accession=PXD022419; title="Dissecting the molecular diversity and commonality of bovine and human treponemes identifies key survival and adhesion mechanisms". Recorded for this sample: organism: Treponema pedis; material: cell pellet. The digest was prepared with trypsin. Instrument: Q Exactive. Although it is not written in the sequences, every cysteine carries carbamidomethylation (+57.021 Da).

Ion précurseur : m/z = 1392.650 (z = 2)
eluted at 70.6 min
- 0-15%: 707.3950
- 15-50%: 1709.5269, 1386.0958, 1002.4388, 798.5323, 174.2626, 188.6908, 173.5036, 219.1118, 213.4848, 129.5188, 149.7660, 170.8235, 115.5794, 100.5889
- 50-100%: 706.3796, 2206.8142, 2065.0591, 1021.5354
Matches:
1. AFANSYMLSADVSAGYDPAFPSVFEK (possible, 60%)
Precursor neutral mass: 2783.285 Da
Annotation: 219.11 [b2], 706.38 [y6], 1021.54 [y9]